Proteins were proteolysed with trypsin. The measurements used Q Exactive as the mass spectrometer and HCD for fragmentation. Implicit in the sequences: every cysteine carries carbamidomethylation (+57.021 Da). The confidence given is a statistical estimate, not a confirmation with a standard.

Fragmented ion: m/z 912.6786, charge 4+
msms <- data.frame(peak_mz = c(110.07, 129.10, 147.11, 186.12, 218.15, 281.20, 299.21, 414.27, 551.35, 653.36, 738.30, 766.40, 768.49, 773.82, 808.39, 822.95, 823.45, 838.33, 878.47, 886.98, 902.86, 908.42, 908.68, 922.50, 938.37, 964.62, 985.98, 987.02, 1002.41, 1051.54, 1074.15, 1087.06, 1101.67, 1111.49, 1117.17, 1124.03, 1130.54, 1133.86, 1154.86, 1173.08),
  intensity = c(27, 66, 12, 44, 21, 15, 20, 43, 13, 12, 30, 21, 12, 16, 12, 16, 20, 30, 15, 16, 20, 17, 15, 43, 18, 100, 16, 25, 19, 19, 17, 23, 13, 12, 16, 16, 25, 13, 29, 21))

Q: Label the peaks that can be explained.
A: 147.11 (y1); 218.15 (y2); 414.27 (y4); 768.49 (y7); 964.62 (y9); 1101.67 (y10); 551.35 (y10++); 766.40 (y14++); 822.95 (y15++); 886.98 (y16++); 922.50 (y17++); 987.02 (y18++); 1051.54 (y19++); 1087.06 (y20++); 1173.08 (y22++); 1074.15 (y30+++); 1117.17 (y31+++); 1154.86 (y32+++); 186.12 (b2); 299.21 (b3); 808.39 (b8); 738.30 (b14++); 773.82 (b15++); 838.33 (b16++); 902.86 (b17++); 938.37 (b18++); 1002.41 (b19++); 129.10 (y1-H2O); 878.47 (y16-NH3++); 281.20 (b3-H2O); 908.42 (p-NH3++++); 110.07 (H immonium); 823.45 (y15++ isotope); 908.68 (p-NH3++++ isotope)

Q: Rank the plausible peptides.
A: GKLEGADHSCTM[Oxidation]GDAEEAQIDDEAHPVLLQPVAK
Match probability: 0.99
Could also be: none close

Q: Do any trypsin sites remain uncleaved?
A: Missed cleavage count: 1; located after K2.